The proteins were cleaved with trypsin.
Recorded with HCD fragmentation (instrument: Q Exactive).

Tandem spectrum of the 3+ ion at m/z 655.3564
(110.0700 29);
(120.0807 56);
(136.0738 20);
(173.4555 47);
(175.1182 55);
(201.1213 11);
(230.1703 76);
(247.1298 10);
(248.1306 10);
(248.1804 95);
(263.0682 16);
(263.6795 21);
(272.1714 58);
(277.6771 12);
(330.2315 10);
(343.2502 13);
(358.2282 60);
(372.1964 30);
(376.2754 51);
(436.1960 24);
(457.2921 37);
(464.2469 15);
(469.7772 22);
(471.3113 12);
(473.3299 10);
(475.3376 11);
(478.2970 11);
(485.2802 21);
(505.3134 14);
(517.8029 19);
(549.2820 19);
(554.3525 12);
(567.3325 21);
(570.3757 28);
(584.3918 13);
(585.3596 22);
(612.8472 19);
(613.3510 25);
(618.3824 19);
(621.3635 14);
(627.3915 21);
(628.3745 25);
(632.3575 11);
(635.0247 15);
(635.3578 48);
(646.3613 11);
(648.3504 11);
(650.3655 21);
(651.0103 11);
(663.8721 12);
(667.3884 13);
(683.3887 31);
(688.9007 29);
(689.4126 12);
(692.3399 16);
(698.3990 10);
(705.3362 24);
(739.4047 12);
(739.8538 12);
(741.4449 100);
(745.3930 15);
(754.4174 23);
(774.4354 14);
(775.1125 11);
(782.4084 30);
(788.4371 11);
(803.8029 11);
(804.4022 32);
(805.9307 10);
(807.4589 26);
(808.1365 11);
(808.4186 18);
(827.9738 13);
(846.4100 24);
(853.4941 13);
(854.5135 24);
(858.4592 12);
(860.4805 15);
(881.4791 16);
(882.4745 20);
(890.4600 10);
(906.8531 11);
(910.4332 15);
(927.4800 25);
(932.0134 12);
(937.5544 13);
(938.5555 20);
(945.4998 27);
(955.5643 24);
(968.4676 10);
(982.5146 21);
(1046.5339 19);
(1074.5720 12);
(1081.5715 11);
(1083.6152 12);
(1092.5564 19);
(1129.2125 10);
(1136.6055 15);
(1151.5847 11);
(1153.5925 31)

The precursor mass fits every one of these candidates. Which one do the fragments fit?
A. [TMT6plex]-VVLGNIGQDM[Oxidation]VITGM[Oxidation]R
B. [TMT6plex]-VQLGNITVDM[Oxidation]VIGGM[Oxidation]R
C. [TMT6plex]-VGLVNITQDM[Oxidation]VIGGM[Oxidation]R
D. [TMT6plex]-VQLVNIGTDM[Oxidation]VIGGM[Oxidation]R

[TMT6plex]-VQLGNITVDM[Oxidation]VIGGM[Oxidation]R, candidate B.

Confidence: 0.98
Annotated peaks: 175.1182: y1, 230.1703: tag ion, 372.1964: y4-CH4SO, 436.1960: y4, 457.2921: b2, 485.2802: y5-CH4SO, 549.2820: y5, 570.3757: b3, 627.3915: b4, 648.3504: y6, 741.4449: b5, 745.3930: y14-H2O²⁺, 846.4100: y8-CH4SO, 854.5135: b6, 937.5544: b7-H2O, 938.5555: b7-NH3, 955.5643: b7